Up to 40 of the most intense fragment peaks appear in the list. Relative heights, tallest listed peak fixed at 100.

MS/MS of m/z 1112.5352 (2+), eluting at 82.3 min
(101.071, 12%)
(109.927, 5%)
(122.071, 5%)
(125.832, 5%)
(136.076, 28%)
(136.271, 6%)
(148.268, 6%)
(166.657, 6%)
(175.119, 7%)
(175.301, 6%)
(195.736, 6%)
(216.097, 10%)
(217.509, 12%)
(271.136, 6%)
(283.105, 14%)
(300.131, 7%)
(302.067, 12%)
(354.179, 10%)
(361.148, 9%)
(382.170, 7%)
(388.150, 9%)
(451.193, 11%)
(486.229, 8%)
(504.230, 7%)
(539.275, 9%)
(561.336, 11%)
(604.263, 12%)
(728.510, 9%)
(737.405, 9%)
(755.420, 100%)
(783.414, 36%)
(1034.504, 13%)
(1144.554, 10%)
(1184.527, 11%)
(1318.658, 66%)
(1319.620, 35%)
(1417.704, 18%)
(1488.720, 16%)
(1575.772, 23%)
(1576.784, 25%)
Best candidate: YSQGNVSAVGVT[Formyl]YDGHTALTR, probability 0.35
What each peak is: 101.071 (immonium Q); 136.076 (immonium Y); 175.119 (y1); 216.097 (internal SQ); 300.131 (internal QGN); 361.148 (b3-H2O); 561.336 (y5); 737.405 (y7-H2O); 755.420 (y7); 1144.554 (y10-H2O); 1318.658 (y12); 1417.704 (y13); 1488.720 (y14); 1575.772 (y15); 1576.784 (y15 13C)

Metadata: The digestion used trypsin. Measured on Q Exactive HF.